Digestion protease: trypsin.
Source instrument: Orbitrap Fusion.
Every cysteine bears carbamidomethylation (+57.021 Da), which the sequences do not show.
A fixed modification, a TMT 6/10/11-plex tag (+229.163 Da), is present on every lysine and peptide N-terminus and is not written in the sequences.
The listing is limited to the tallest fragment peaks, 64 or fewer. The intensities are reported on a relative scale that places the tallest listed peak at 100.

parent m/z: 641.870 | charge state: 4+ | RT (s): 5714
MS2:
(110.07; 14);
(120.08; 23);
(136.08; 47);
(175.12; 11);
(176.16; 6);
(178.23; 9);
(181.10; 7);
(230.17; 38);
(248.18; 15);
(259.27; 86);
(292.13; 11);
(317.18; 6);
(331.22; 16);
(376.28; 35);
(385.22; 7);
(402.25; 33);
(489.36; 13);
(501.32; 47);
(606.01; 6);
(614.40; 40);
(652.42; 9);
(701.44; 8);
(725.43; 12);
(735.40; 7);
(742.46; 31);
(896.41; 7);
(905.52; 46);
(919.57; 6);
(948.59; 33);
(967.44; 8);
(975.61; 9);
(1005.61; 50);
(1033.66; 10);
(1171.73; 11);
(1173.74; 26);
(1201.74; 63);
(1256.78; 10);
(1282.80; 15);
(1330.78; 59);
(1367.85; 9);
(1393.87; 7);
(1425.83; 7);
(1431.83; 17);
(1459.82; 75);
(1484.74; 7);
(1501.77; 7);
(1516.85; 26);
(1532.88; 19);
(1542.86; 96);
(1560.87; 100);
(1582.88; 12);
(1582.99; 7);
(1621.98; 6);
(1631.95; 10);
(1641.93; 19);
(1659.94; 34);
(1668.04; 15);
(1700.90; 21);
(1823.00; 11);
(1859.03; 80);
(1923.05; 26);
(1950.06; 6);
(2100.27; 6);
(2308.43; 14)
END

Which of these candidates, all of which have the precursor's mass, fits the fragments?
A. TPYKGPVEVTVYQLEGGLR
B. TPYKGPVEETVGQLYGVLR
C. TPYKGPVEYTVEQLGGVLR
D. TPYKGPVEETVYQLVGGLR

TPYKGPVEETVYQLVGGLR, labeled D. Matches among the b and y ions: 7 for A, 10 for B, 10 for C and 15 for D.

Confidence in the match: firm, 99%
Peak annotations: imm Y = 136.08, y1 = 175.12, tag ion = 230.17, internal YQ = 292.13, b1 = 331.22, y4-NH3 = 385.22, y4 = 402.25, y5 = 501.32, y6 = 614.40, y7-NH3 = 725.43, y7 = 742.46, y8 = 905.52, b4 = 948.59, b5 = 1005.61, a7 = 1173.74, b7 = 1201.74, b8 = 1330.78, a9 = 1431.83, b9 = 1459.82, a10 = 1532.88, b10-H2O = 1542.86, b10 = 1560.87, a11 = 1631.95, b11-H2O = 1641.93, b11 = 1659.94, b12 = 1823.00